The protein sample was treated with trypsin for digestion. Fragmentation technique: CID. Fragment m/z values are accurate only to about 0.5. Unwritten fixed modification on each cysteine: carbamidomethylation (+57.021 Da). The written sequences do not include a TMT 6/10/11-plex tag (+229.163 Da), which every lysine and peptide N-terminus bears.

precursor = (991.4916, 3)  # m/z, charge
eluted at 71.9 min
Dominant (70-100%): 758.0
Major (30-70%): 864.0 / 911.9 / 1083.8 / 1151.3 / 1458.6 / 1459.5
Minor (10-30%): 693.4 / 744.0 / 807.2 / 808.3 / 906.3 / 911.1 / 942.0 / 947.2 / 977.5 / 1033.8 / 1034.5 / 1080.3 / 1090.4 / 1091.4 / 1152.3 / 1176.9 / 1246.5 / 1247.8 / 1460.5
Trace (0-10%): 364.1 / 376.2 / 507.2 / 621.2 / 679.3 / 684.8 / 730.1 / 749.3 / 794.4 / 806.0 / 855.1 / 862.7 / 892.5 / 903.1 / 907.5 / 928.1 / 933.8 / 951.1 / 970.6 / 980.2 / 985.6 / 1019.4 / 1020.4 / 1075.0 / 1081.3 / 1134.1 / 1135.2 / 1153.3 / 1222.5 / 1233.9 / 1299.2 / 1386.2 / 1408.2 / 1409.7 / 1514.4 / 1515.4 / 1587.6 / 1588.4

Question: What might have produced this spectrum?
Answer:
1. SYNNNEEAPHEPDGVALVWNMK: 99%

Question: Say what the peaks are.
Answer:
y1: 376.2
y2: 507.2
y3: 621.2
b10(2+): 693.4
b11-NH3(2+) or b11-H2O(2+): 749.3
b11(2+): 758.0
y12(2+): 794.4
y4: 807.2
y4+i: 808.3
y13(2+): 862.7
b13(2+): 864.0
y5: 906.3
y14(2+): 911.9
b15(2+): 942.0
y15(2+): 947.2
b16(2+): 977.5
y6: 1019.4
b17(2+): 1034.5
b7: 1080.3
b7+i: 1081.3
b18(2+): 1083.8
y7: 1090.4
y7+i: 1091.4
b8: 1151.3
b8+i: 1152.3
b19(2+): 1176.9
b20(2+): 1233.9
y9: 1246.5
b21(2+): 1299.2
y11: 1458.6
y11+i: 1459.5
b11: 1514.4
b11+i: 1515.4
y12: 1587.6

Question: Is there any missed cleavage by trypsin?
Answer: It has none.

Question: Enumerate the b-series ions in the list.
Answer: b7, b8, b10, b11, b13, b15, b16, b17, b18, b19, b20 and b21.